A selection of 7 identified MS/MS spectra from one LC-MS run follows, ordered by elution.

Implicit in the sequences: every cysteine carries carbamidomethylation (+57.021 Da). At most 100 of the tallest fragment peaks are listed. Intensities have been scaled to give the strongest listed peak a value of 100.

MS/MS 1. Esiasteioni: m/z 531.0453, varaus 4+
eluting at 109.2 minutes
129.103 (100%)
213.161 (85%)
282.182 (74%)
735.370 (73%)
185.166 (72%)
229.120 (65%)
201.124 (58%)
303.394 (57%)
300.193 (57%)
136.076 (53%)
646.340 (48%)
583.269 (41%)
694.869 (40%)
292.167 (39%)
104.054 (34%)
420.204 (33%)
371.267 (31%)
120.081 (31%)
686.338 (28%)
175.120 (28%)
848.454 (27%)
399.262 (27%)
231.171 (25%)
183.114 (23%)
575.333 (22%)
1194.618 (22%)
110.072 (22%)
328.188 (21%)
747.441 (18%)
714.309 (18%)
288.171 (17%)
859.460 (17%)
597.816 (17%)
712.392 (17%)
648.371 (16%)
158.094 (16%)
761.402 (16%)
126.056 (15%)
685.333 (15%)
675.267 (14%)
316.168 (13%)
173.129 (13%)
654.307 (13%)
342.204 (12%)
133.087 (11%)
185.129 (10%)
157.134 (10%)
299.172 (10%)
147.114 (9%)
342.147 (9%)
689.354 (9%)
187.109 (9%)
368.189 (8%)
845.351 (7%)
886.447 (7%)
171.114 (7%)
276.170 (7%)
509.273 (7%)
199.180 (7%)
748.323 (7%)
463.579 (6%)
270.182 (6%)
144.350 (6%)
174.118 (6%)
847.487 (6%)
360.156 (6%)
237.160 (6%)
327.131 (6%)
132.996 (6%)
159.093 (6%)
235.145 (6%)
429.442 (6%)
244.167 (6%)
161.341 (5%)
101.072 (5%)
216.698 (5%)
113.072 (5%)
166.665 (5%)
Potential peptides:
- LDLVYKPPPTHFHWITR at M+1, firm, 99%
Protein match: Small ribosomal subunit protein uS15m (bonsai, Q8WTC1); Organism: Drosophila melanogaster; Measured neutral mass: 2120.152 Da (M+1 peak); Stretches of unproven order: L1-D2, V4-K6, P9-H11, W14-I15
Annotation: 175.120 is y1; 276.170 is y2; 575.333 is y4; 288.171 is y4++; 712.392 is y5; 859.460 is y6; 1194.618 is y9; 597.816 is y9++; 646.340 is y10++; 694.869 is y11++; 463.579 is y11+++; 229.120 is b2; 342.204 is b3; 158.094 is y1-NH3; 201.124 is a2; 292.167 is int(PPP); 328.188 is int(DLV); 110.072 is imm(H); 120.081 is imm(F); 136.076 is imm(Y); 159.093 is imm(W)

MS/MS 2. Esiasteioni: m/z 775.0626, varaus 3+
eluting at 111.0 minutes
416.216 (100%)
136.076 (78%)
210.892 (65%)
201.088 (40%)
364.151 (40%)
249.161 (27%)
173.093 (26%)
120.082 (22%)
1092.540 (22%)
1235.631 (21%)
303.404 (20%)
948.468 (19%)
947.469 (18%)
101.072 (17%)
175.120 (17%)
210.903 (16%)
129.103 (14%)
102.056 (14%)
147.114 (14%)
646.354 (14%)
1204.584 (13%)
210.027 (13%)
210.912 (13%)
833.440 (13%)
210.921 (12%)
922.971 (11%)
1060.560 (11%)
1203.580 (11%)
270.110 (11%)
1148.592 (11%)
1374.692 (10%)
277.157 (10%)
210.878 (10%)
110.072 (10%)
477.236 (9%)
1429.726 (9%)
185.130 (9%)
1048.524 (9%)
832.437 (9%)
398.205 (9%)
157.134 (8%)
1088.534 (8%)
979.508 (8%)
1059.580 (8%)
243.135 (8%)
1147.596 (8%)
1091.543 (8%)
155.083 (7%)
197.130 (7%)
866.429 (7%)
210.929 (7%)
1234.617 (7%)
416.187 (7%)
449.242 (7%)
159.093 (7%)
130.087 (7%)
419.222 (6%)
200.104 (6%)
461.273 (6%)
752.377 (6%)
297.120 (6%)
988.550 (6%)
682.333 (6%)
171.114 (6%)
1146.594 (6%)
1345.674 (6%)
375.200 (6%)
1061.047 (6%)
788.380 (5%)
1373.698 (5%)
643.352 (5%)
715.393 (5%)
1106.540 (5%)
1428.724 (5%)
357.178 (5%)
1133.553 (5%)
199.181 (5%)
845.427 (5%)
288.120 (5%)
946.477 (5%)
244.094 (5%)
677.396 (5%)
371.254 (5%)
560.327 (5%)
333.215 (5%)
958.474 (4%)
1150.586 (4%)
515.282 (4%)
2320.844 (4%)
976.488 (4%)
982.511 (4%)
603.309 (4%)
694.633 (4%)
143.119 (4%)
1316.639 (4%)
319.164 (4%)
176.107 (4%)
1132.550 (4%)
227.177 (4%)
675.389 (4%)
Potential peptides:
- AEYILEEVGIACNKNTVPGDK at M+3, good, 95%
Measured neutral mass: 2322.166 Da (M+3 peak); Stretches of unproven order: A1-E2, L5-V8, G9-I10, C12-T16, G19-D20
Annotation: 147.114 is y1; 319.164 is y3; 416.216 is y4; 515.282 is y5; 1132.550 is y10; 1203.580 is y11; 1373.698 is y13; 201.088 is b2; 364.151 is b3; 477.236 is b4; 947.469 is b8; 129.103 is y1-H2O; 130.087 is y1-NH3; 398.205 is y4-H2O; 357.178 is y7-NH3++; 173.093 is a2; 449.242 is a4; 270.110 is int(PGD); 102.056 is imm(E); 136.076 is imm(Y); 948.468 is b8 iso1; 1133.553 is y10 iso1; 1204.584 is y11 iso1; 1374.692 is y13 iso1

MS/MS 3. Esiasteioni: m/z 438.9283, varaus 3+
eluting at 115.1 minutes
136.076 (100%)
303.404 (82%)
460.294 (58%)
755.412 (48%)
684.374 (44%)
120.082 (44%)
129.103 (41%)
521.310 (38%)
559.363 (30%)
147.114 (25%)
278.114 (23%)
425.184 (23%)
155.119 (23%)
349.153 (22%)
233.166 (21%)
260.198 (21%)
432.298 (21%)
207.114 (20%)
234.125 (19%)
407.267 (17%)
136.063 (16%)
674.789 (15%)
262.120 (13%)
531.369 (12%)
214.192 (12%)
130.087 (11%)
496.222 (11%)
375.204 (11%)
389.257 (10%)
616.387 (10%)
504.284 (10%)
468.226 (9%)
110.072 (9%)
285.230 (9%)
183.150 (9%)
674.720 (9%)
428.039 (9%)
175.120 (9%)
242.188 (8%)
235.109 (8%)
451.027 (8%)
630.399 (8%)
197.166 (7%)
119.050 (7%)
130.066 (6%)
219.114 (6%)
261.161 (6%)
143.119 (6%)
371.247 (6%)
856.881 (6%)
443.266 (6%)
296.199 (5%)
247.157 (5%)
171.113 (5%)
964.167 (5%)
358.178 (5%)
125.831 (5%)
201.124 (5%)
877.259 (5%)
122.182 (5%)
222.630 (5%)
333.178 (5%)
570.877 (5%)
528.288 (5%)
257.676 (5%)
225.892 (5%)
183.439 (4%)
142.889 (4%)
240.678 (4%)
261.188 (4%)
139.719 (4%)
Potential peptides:
- KIFAVAYNFIK at M+1, firm, 99%
Protein match: MICOS complex subunit (Mic26-27, Q9VEY5); Organism: Drosophila melanogaster; Measured neutral mass: 1313.763 Da (M+1 peak); Stretches of unproven order: K1-I2
Annotation: 147.114 is y1; 260.198 is y2; 407.267 is y3; 521.310 is y4; 261.161 is y4++; 684.374 is y5; 755.412 is y6; 242.188 is b2; 389.257 is b3; 460.294 is b4; 559.363 is b5; 630.399 is b6; 129.103 is y1-H2O; 130.087 is y1-NH3; 504.284 is y4-NH3; 528.288 is y9-NH3++; 371.247 is b3-H2O; 443.266 is b4-NH3; 214.192 is a2; 432.298 is a4; 531.369 is a5; 143.119 is int(AV-CO); 171.113 is int(AV); 207.114 is int(AY-CO); 219.114 is int(FA); 234.125 is int(NF-CO); 235.109 is int(AY); 262.120 is int(NF); 278.114 is int(YN); 349.153 is int(AYN); 375.204 is int(NFI); 425.184 is int(YNF); 496.222 is int(AYNF); 120.082 is imm(F); 136.076 is imm(Y)

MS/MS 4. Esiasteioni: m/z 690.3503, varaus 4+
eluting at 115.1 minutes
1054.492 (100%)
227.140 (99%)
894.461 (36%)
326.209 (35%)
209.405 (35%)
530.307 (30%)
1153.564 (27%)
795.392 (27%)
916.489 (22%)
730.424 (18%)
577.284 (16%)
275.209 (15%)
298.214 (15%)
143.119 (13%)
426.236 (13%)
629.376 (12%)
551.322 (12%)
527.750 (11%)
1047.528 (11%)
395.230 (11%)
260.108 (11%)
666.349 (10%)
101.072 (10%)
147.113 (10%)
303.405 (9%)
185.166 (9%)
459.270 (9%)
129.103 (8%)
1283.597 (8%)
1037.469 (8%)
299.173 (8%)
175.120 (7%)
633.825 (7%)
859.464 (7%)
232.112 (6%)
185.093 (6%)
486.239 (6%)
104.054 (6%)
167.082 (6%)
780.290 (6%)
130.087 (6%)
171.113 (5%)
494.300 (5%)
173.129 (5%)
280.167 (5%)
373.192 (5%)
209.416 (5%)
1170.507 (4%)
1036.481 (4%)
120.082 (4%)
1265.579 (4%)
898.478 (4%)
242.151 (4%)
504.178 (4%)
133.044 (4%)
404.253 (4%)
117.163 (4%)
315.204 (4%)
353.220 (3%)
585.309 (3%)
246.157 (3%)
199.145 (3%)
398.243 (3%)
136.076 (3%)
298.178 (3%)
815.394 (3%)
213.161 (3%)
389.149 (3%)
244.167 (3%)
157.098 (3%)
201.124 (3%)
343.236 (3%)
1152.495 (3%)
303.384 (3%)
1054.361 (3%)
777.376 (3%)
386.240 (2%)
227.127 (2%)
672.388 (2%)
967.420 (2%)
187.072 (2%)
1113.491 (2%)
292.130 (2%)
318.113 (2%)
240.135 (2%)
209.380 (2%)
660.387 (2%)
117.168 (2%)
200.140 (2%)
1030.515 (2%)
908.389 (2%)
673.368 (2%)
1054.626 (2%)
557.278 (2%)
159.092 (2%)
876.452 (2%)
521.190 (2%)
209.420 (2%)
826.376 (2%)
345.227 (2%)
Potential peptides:
- GLQVVEHCCSIPSLQMGETVANVAR at M+3, good, 90%
Measured neutral mass: 2757.372 Da (M+3 peak); Stretches of unproven order: G1-L2, V5-S10, P12-Q15
Annotation: 175.120 is y1; 246.157 is y2; 345.227 is y3; 459.270 is y4; 530.307 is y5; 629.376 is y6; 730.424 is y7; 859.464 is y8; 916.489 is y9; 1047.528 is y10; 171.113 is b2; 299.173 is b3; 398.243 is b4; 1170.507 is b10; 1283.597 is b11; 898.478 is y9-H2O; 1152.495 is b10-H2O; 1265.579 is b11-H2O; 143.119 is a2; 280.167 is int(SIP-H2O); 298.178 is int(SIP); 318.113 is int(MGE); 373.192 is int(LQM); 426.236 is int(PSLQ); 521.190 is int(CCSI); 557.278 is int(PSLQM); 101.072 is imm(Q); 104.054 is imm(M); 133.044 is imm(C(cam))

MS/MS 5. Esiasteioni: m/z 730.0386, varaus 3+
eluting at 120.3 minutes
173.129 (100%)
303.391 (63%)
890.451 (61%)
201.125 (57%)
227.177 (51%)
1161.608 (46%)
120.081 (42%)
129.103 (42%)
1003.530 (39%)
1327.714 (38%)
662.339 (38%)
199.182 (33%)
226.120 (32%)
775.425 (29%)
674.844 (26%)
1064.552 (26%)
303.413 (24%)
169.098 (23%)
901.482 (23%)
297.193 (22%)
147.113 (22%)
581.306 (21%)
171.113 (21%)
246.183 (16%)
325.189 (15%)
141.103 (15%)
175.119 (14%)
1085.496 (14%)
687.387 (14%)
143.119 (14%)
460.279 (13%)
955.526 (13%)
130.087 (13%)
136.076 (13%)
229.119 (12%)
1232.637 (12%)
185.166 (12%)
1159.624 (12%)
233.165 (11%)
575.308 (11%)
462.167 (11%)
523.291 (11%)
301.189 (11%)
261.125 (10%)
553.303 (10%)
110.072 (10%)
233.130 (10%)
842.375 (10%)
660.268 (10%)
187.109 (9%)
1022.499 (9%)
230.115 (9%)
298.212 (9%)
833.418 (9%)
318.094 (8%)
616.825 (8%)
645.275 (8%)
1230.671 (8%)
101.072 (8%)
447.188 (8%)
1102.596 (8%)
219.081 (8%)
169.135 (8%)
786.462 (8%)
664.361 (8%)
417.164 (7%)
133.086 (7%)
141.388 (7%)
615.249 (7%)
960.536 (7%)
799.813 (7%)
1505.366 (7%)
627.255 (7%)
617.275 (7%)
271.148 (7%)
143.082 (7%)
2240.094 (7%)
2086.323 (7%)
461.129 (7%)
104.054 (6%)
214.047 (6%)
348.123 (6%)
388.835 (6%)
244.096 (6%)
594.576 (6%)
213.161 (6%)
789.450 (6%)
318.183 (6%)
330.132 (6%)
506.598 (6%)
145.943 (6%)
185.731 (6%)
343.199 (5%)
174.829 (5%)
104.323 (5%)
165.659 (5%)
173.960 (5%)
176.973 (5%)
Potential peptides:
- TVSMENPTPAGVIDISDDVVK at M+1, firm, 99%
Protein match: D.melanogaster coding region cloned by GAL4 enhancer trap line (Chchd3, Q24269); Organism: Drosophila melanogaster; Measured neutral mass: 2187.094 Da (M+1 peak); Stretches of unproven order: T1-V2, S3-T8
Annotation: 147.113 is y1; 246.183 is y2; 173.129 is y3++; 460.279 is y4; 575.308 is y5; 662.339 is y6; 775.425 is y7; 890.451 is y8; 1003.530 is y9; 1102.596 is y10; 1159.624 is y11; 1230.671 is y12; 1327.714 is y13; 664.361 is y13++; 201.125 is b2; 1085.496 is b11; 129.103 is y1-H2O; 130.087 is y1-NH3; 842.375 is b8-H2O; 226.120 is int(PAG); 318.094 is int(SDD); 325.189 is int(PAGV); 330.132 is int(DDV); 348.123 is int(SME); 417.164 is int(SDDV); 462.167 is int(SMEN); 523.291 is int(PTPAGV); 553.303 is int(PAGVID); 104.054 is imm(M)

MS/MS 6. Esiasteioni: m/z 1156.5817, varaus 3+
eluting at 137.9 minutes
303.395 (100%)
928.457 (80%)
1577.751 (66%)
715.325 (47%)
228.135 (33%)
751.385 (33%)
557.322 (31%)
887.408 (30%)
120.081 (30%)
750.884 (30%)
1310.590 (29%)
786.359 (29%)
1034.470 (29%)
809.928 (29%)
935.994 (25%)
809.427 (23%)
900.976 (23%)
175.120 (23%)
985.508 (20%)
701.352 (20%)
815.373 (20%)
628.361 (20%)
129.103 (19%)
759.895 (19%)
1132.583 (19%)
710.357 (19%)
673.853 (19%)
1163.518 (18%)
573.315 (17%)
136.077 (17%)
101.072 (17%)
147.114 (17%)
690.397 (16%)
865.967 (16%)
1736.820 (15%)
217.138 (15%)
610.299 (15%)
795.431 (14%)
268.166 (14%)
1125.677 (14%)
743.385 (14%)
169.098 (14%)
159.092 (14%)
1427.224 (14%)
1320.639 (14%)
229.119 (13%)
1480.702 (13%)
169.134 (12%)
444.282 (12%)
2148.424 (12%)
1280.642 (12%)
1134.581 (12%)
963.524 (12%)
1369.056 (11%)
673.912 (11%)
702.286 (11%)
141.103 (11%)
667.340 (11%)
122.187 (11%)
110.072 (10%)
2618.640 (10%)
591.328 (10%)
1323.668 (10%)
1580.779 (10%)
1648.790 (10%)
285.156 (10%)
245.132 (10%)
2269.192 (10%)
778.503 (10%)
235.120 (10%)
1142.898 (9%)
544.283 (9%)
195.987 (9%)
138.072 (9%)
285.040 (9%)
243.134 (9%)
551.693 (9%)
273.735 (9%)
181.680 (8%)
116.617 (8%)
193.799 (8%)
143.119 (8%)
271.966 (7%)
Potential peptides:
- GYSADHALIPHGLSVVISAPAVFEFTAPACPDR at M+2, firm, 99%
Measured neutral mass: 3466.723 Da (M+2 peak); Stretches of unproven order: G1-A7, P10-G12, L13-S14, A21-V22, P28-D32
Annotation: 175.120 is y1; 715.325 is y6; 786.359 is y7; 887.408 is y8; 1034.470 is y9; 1163.518 is y10; 1310.590 is y11; 1480.702 is y13; 1577.751 is y14; 1648.790 is y15; 702.286 is b7; 815.373 is b8; 928.457 is b9; 610.299 is b12++; 710.357 is b14++; 759.895 is b15++; 809.427 is b16++; 865.967 is b17++; 701.352 is b14-H2O++; 750.884 is b15-H2O++; 935.994 is b19-H2O++; 141.103 is int(AP-CO); 169.098 is int(AP); 235.120 is int(PH); 268.166 is int(PAV); 544.283 is int(PAVFE); 591.328 is int(PHGLSV); 110.072 is imm(H); 120.081 is imm(F); 136.077 is imm(Y); 751.385 is b15-H2O++ iso1; 809.928 is b16++ iso1

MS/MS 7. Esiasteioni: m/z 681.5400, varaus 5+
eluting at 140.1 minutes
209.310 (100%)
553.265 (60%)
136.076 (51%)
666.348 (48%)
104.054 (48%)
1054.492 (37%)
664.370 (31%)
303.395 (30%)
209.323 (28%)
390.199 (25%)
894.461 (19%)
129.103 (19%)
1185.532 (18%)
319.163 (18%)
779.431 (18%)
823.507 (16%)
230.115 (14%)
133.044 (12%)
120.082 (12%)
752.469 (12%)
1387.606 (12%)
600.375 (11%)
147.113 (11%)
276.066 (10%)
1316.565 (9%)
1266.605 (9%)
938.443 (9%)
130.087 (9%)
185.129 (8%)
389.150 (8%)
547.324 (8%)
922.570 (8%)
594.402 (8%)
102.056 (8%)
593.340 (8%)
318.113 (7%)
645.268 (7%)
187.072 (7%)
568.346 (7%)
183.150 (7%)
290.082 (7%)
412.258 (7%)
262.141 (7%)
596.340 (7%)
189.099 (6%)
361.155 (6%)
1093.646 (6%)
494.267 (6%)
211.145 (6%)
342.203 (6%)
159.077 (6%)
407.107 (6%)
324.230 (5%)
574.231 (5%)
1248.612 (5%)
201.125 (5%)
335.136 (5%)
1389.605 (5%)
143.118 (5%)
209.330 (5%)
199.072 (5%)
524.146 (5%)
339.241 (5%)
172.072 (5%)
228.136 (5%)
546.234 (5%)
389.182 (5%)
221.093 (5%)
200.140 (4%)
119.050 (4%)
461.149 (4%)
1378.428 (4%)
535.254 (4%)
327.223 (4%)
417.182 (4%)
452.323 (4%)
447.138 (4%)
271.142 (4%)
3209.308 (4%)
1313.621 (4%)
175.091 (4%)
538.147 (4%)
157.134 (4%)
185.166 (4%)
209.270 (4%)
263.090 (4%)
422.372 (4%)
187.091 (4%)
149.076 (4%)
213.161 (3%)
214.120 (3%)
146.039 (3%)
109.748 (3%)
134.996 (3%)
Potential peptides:
- TQKPIIAAVNGYALGGGCELAMMCDIIYAGDK at M+3, firm, 99%
Protein match: Probable enoyl-CoA hydratase, mitochondrial (Echs1, Q7JR58); Organism: Drosophila melanogaster; Measured neutral mass: 3402.664 Da (M+3 peak); Stretches of unproven order: T1-Q2, K3-P4, I6-A7, N10-G11, Y12-A13, L14-L20
Annotation: 147.113 is y1; 262.141 is y2; 319.163 is y3; 390.199 is y4; 553.265 is y5; 666.348 is y6; 779.431 is y7; 894.461 is y8; 1054.492 is y9; 1185.532 is y10; 1316.565 is y11; 1387.606 is y12; 230.115 is b2; 228.136 is b4++; 568.346 is b5; 752.469 is b7; 823.507 is b8; 412.258 is b8++; 922.570 is b9; 1093.646 is b11; 547.324 is b11++; 664.370 is b13++; 129.103 is y1-H2O; 130.087 is y1-NH3; 187.091 is y4-NH3++; 535.254 is y5-H2O; 157.134 is int(IA-CO); 172.072 is int(NG); 183.150 is int(PI-CO); 185.129 is int(IA); 211.145 is int(PI); 214.120 is int(VN); 221.093 is int(GY); 263.090 is int(MM); 271.142 is int(VNG); 276.066 is int(CD); 290.082 is int(CE); 324.230 is int(PII); 335.136 is int(NGY); 339.241 is int(KPI); 342.203 is int(DII); 389.150 is int(CDI); 407.107 is int(MCD); 452.323 is int(KPII); 538.147 is int(MMCD); 102.056 is imm(E); 104.054 is imm(M); 133.044 is imm(C(cam)); 136.076 is imm(Y)

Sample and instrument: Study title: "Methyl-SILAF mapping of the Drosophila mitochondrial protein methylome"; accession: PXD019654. Sampled organism(s): Drosophila melanogaster. The digest was prepared with trypsin. Ions fragmented via HCD.